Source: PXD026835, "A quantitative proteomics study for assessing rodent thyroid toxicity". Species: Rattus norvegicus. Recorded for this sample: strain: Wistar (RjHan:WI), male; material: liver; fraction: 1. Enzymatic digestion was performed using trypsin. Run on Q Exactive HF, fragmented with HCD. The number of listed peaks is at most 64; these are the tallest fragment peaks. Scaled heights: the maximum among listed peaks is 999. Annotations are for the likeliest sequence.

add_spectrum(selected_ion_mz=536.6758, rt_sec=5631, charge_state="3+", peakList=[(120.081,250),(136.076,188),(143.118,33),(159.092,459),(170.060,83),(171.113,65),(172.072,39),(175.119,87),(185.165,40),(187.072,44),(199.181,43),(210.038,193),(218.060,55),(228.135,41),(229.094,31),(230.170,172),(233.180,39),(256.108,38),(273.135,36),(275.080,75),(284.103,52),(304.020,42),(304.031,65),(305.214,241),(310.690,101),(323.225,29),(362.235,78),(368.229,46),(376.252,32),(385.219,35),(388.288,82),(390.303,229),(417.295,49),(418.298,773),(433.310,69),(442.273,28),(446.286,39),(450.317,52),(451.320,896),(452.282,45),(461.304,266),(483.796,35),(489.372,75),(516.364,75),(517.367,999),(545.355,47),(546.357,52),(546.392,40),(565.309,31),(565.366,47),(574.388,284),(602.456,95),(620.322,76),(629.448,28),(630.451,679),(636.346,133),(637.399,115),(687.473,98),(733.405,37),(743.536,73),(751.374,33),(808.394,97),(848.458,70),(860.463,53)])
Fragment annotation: 143.118 LG-CO internal; 159.092 imm W; 171.113 LG internal; 172.072 GN internal; 228.135 LGG internal; 229.094 GGN internal; 305.214 cleaved tag; 310.690 y2-NH3++; 390.303 a1; 418.298 b1; 433.310 y1-H2O; 451.320 y1; 489.372 a2; 517.367 b2; 602.456 a3; 630.451 b3; 637.399 y2; 743.536 b4; 848.458 y5-NH3
Likeliest peptide: [+304.2071]-IVILGGNWK[+304.2071], probability 98%
Mods: a TMTpro tag on the N-terminus and a TMTpro tag on K9
Formula: C64[13C]14H128N14[15N]4O17
Theoretical neutral mass: 1607.0056 Da
Intensity explained: 60%
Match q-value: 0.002
Precursor neutral mass: 1607.006 Da
Residues whose order the peaks leave open: G5-N7